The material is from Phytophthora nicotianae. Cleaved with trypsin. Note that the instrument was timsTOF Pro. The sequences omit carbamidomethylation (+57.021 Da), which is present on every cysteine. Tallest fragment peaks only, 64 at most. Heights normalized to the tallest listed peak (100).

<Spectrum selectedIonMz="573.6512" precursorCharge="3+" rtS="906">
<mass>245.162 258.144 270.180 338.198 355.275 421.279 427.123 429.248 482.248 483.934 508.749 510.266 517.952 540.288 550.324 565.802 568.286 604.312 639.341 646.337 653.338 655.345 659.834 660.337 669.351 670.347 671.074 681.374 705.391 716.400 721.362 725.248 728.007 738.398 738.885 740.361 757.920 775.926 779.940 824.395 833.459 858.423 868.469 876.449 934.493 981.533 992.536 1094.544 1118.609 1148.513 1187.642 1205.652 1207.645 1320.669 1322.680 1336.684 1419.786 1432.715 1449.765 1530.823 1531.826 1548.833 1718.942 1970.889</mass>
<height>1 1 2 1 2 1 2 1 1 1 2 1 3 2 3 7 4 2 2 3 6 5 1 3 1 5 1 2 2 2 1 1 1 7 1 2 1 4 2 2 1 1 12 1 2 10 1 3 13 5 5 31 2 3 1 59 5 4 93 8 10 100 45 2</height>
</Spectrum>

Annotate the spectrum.
270.180 = b3, 429.248 = y4, 540.288 = y5-H2O, 655.345 = y6, 659.834 = y12-H2O 2+, 660.337 = y12-NH3 2+, 738.398 = b7, 833.459 = b8-H2O, 868.469 = y8, 981.533 = y9, 1118.609 = y10, 1187.642 = y11-H2O, 1205.652 = y11, 1336.684 = y12, 1432.715 = y13-NH3, 1449.765 = y13, 1530.823 = y14-H2O, 1531.826 = y14-NH3, 1548.833 = y14, 1718.942 = parent

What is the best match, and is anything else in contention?
* AVVLMSHLGRPEGQPK (near certain, 99%)

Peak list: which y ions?
y4, y6, y8, y9, y10, y11, y12, y13 and y14.

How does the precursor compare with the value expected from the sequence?
Since the calculated m/z is 573.6505, the error works out to +1.2 ppm.

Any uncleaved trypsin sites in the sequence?
No missed cleavages.